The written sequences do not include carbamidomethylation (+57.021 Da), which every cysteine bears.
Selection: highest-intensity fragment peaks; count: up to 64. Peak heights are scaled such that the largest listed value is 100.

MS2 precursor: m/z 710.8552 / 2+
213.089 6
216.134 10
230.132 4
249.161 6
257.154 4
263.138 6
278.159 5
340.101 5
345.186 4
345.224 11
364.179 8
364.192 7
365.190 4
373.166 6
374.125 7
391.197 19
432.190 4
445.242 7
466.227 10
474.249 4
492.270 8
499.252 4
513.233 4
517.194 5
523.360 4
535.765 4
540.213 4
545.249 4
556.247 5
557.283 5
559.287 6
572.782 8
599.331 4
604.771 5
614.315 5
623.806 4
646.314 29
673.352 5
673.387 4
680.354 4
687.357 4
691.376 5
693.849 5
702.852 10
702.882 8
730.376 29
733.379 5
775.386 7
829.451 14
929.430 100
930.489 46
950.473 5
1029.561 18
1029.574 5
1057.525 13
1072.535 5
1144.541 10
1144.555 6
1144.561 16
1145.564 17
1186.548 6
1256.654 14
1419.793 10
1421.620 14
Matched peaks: 249.161: a2, 345.224: y3, 572.782: y11++, 623.806: b12++, 646.314: y6, 929.430: y9, 1057.525: y10, 1144.561: y11, 1145.564: y11 iso1
Ranked matches:
1. YLSKPADADDVAR (99%)
Theoretical neutral mass: 1419.6994 Da; Matched intensity: 32%; Protein: Two-component receiver protein SpdR (spdR, A0A0H3C6B9); Protein's organism: Caulobacter vibrioides; Neutral mass: 1419.696 Da

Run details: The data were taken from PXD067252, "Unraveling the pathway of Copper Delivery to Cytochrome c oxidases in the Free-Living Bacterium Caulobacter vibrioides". The biological material was derived from Caulobacter vibrioides NA1000. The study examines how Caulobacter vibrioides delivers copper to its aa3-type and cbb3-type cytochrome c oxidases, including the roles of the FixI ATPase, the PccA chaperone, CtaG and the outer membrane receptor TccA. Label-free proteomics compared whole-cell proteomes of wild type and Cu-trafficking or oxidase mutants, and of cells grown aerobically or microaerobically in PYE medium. Sample conditions: strain: NA1000; material: whole cells. Digest: trypsin. The peptides were measured on timsTOF Pro.